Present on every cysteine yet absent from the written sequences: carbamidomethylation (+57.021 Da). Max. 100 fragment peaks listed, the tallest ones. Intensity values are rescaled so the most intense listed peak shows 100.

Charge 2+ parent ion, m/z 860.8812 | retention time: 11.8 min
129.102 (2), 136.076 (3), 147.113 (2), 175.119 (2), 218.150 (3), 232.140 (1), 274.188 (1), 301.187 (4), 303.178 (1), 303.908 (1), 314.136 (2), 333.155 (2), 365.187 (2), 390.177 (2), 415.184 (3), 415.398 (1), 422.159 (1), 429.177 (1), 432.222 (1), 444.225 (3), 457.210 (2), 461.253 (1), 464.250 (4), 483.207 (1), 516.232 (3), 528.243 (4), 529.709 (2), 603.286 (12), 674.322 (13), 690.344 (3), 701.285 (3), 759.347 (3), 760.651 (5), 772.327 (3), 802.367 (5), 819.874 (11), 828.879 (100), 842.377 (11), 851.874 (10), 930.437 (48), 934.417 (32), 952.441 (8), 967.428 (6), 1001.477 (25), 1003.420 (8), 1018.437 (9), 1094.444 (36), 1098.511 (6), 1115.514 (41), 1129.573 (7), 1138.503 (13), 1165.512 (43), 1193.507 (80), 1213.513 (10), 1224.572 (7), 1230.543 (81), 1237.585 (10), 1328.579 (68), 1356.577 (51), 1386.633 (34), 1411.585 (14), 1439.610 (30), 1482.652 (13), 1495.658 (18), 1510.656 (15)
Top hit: [+42.0106]-STTTTREDCVYM[+15.9949]AK
Assignment confidence: almost certain, 99%
Modified residues: acetylation on the N-terminus and oxidation on M12
Molecular formula: C69H113N19O28S2
Theoretical neutral mass: 1719.7444 Da
Mass error: +2.0 ppm
Cleavages seen: 7 of 13
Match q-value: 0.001
Protein: 14-3-3 domain-containing protein (PPAR00522_LOCUS3004, A0A7S0YEX3)
Position in protein: 2-15
Annotation: 129.102 is y1-H2O | 136.076 is imm Y | 147.113 is y1 | 218.150 is y2 | 301.187 is y3-CH4SO | 314.136 is b3-H2O | 365.187 is y3 | 415.184 is b4-H2O | 464.250 is y4-CH4SO | 516.232 is b5-H2O | 690.344 is b6 | 802.367 is b7-NH3 | 828.879 is p-CH4SO++ | 851.874 is p-H2O++ | 934.417 is b8 | 1094.444 is b9 | 1165.512 is a10 | 1193.507 is b10 | 1224.572 is y10-CH4SO | 1328.579 is a11 | 1356.577 is b11 | 1439.610 is b12-CH4SO | 1510.656 is b13-CH4SO

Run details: The analysed material came from Polytomella sp. SAG 198.80. Sample conditions: strain: SAG 198.80; material: cells; medium: HAP medium with acetate (1 gC/L); time: exponential growth phase. Cleaved with trypsin. The peptides were measured on Q Exactive HF.